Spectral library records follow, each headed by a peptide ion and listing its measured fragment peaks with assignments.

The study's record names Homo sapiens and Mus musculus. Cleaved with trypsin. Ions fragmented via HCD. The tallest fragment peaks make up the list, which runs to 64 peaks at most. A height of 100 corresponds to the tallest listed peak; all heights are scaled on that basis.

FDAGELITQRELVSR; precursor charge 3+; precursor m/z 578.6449
[110.071,2]|[120.081,75] (F immonium)|[129.066,3] (internal AG)|[129.102,8]|[130.086,2]|[136.075,1]|[147.113,4]|[159.076,1] (internal DA-28)|[175.118,5] (y1)|[181.133,1]|
[183.149,2]|[185.165,10] (internal LV-28)|[186.123,2]|[187.071,2] (internal DA)|[191.118,3]|[213.160,4] (internal LV)|[217.097,12]|[228.134,1]|[234.144,1]|[235.107,20] (a2)|
[245.125,1] (y2-17)|[258.108,3] (internal AGE)|[262.149,1] (y2)|[263.102,27] (b2)|[300.158,1]|[334.139,3] (b3)|[371.192,2] (internal AGEL)|[373.138,2]|[494.781,8] (y8(2+))|[551.322,12] (y9(2+))|
[572.338,2]|[600.352,2]|[600.867,1]|[603.345,1] (y5)|[607.864,27] (y10(2+))|[624.287,3]|[663.381,1] (y11-18(2+))|[672.386,12] (y11(2+))|[691.889,2] (y12-18(2+))|[700.895,46] (y12(2+))|
[705.677,2]|[708.389,2]|[727.407,3] (y13-18(2+))|[729.356,6]|[731.387,2]|[735.407,2]|[736.414,100] (y13(2+))|[741.410,1]|[759.923,2]|[760.421,2]|
[784.919,4] (y14-18(2+))|[792.915,2]|[793.927,61] (y14(2+))|[794.917,3]|[836.458,3]|[843.953,1]|[844.448,2]|[870.475,2] (y7-17)|[939.479,2]|[971.521,6] (y8-17)|
[1084.618,3] (y9-17)|[1100.578,2]|[1101.553,1]|[1297.697,1]
ID confidence: 99%

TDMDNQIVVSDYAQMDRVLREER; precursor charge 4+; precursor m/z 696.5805
[110.071,20]|[120.081,30]|[129.066,18]|[129.102,19]|[136.075,24] (Y immonium)|[147.113,15]|[169.134,10]|[171.076,36]|[171.149,13]|[175.119,30] (y1)|
[183.150,11]|[185.164,17] (internal IV-28)|[189.087,35] (a2)|[213.160,12] (internal IV)|[217.082,71] (b2)|[219.080,15] (internal DM-28)|[243.109,18] (internal NQ)|[247.075,14] (internal DM)|[304.161,16] (y2)|[356.195,8] (internal NQI)|
[358.135,16] (internal DNQ)|[479.288,21] (y7(2+))|[522.599,12] (y12(3+))|[522.935,16] (y12(3+) iso1)|[589.949,16] (y14(3+))|[622.974,38] (y15(3+))|[639.371,10]|[655.998,100] (y16(3+))|[679.342,8]|[692.585,10]|
[693.694,53] (y17(3+))|[730.377,11]|[730.704,33]|[752.400,9]|[768.729,10]|[769.393,9]|[774.396,23] (y19(3+))|[779.400,9]|[779.913,9]|[780.417,10]|
[783.401,28] (y12(2+))|[807.067,15]|[812.743,29] (y20(3+))|[832.413,11]|[840.915,13] (y13(2+))|[850.742,14]|[856.417,28] (y21(3+))|[866.480,9]|[875.432,14] (y14-18(2+))|[875.911,32] (y14-17(2+))|
[884.426,56] (y14(2+))|[894.457,26]|[894.761,10] (y22(3+))|[905.450,11]|[924.953,27] (y15-18(2+))|[933.959,64] (y15(2+))|[943.985,18]|[962.485,9]|[974.490,32] (y16-18(2+))|[975.476,21]|
[983.491,67] (y16(2+))|[1031.027,13] (y17-18(2+))|[1040.039,27] (y17(2+))|[1081.610,10]
ID confidence: 99%

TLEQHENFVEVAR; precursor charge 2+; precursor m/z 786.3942
[110.071,20] (H immonium)|[129.066,3]|[129.102,6]|[147.077,4]|[175.118,20] (y1)|[187.144,55] (a2)|[215.139,34] (b2)|[240.097,8] (internal EQ-18)|[246.155,13] (y2)|[249.099,7] (internal HE-18)|
[258.108,9] (internal EQ)|[266.125,4] (internal QH)|[267.109,6] (internal HE)|[344.180,14] (b3)|[345.225,16] (y3)|[361.208,7]|[395.166,6] (internal EQH)|[431.272,5]|[472.239,6] (b4)|[474.268,18] (y4)|
[550.777,61] (y9(2+))|[573.335,15] (y5)|[581.304,18] (a5)|[597.778,6]|[605.801,32] (y10-18(2+))|[606.294,29] (y10-17(2+))|[609.297,14] (b5)|[614.806,14] (y10(2+))|[639.318,5]|[657.331,29]|
[661.810,17]|[670.322,33] (y11-18(2+))|[670.815,10] (y11-17(2+))|[679.327,37] (y11(2+))|[710.344,4] (a6)|[720.406,19] (y6)|[735.868,19] (y12(2+))|[738.341,18] (b6)|[740.871,4]|[764.380,6]|
[767.434,7]|[768.399,17]|[768.879,7]|[777.387,26] (parent-18(2+))|[777.880,40] (parent-17(2+))|[817.414,4] (y7-17)|[834.446,61] (y7)|[852.388,7] (b7)|[945.475,6] (y8-18)|[963.488,100] (y8)|
[971.464,4]|[999.452,9] (b8)|[1065.481,3]|[1098.523,7] (b9)|[1100.547,99] (y9)|[1210.572,4]|[1211.594,9]|[1227.551,10] (b10)|[1228.603,28] (y10)|[1322.612,4]|
[1326.629,6] (b11)|[1340.602,4]|[1357.647,33] (y11)|[1397.650,4]
ID confidence: 99%